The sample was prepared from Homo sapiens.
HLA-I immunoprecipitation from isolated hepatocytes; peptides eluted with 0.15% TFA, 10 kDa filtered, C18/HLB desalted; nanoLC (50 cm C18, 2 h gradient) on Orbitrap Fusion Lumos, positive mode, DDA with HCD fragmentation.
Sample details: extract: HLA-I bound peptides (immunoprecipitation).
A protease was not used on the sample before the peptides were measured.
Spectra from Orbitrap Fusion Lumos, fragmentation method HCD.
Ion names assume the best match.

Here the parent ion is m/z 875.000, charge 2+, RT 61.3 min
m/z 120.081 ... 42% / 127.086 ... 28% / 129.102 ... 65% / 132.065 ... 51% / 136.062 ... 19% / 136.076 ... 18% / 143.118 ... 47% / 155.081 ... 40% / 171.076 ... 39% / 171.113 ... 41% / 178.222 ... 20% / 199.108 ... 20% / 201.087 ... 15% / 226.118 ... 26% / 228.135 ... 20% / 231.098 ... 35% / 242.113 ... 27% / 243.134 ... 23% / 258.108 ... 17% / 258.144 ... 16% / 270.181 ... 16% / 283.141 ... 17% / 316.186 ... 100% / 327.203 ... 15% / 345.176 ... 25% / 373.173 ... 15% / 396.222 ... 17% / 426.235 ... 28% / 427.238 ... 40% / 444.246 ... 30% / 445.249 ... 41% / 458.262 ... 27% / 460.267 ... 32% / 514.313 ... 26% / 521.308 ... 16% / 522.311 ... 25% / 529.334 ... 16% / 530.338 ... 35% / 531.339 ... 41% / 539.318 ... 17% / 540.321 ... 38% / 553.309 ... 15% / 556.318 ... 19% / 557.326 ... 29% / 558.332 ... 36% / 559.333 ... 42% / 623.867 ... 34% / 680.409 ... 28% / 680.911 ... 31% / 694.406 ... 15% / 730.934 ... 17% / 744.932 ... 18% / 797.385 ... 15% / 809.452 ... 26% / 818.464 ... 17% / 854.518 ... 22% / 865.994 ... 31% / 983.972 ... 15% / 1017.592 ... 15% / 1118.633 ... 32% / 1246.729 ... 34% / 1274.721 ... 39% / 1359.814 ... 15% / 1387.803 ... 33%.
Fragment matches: b2 +AV at 171.113, b3 +V at 270.181, b8 at 854.518, b9 +Y at 1017.592, b10 +T at 1118.633, b12 +GV at 1274.721, b13 +L at 1387.803, b13²⁺ at 694.406, b14²⁺ +T at 744.932, b15²⁺ +E at 809.452, y2-H2O at 243.134, a2 at 143.118, a12 at 1246.729, a13 at 1359.814, precursor-H2O²⁺ at 865.994, internal TGV at 258.144, internal VVQ at 327.203, imm(Y) at 136.076
Hits: {"AVVQTRAKYTGVLTEL": 0.99}
PTMs: none | Calculated monoisotopic mass: 1747.9832 Da | Intensity explained: 25% | Cleavages seen: 9 of 15 | Source protein: Glycine dehydrogenase (decarboxylating), mitochondrial (GLDC, P23378) | Location: 231-246